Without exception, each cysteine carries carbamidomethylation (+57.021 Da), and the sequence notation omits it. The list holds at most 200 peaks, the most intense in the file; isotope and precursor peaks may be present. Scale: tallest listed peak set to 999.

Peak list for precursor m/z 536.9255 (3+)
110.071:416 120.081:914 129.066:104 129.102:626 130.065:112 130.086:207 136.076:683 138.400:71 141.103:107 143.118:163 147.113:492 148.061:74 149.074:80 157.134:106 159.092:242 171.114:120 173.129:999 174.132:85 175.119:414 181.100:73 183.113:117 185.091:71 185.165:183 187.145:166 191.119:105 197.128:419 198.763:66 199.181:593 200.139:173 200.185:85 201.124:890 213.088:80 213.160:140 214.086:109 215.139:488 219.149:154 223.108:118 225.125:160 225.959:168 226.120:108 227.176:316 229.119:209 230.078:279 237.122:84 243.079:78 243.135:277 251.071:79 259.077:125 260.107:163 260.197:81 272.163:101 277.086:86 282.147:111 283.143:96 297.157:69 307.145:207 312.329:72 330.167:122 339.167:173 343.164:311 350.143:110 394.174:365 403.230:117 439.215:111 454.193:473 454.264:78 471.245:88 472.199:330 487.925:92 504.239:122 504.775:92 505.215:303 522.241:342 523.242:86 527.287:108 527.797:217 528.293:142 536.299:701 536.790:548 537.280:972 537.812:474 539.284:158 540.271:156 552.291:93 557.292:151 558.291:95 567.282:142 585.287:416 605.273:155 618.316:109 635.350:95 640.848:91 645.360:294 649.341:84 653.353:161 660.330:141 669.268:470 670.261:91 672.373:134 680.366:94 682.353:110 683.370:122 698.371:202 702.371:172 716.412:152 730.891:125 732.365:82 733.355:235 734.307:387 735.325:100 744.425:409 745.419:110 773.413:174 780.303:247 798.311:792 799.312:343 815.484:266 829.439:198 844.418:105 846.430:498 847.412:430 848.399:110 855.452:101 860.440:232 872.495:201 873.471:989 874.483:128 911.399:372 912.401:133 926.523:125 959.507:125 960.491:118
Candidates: {"ELNDILIEM[Oxidation]QSCK": "99%"}
Formula: C66H113N17O25S2; Calculated mass: 1607.7535 Da; Matched intensity: 28%; Cleavages seen: 10 of 12; From protein: Uncharacterized protein (LOC118299030, A0A8D3DIM4); Taxon: Scophthalmus maximus; Order taken from the database: E1-L2, N3-D4
Annotation: y(1)-H2O at 129.10; y(1)-NH3 at 130.09; y(1) at 147.11; a(2) at 215.14; b(2)-H2O at 225.13; b(2) at 243.14; y(2) at 307.15; b(3)-H2O at 339.17; int LND at 343.16; y(3) at 394.17; b(4)-H2O at 454.19; b(4) at 472.20; y(8)-NH3 2+ at 504.24; y(4)-NH3 at 505.22; y(4) at 522.24; y(4) isotope at 523.24; a(5) at 557.29; a(5) isotope at 558.29; b(5)-H2O at 567.28; b(5) at 585.29; y(5)-CH4SO at 605.27; y(5) at 669.27; b(6)-H2O at 680.37; b(6) at 698.37; y(6)-H2O at 780.30; y(6) at 798.31; y(6) isotope at 799.31; y(7) at 911.40; y(7) isotope at 912.40

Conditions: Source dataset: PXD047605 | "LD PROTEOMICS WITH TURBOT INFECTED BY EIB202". The sample was taken from Scophthalmus maximus. Recorded for this sample: material: liver lipid droplets; time: 48 hours post-injection; treatment: PBS injection (control). Proteolytic enzyme: trypsin. Tandem mass spectra were obtained on Q Exactive HF by means of HCD fragmentation.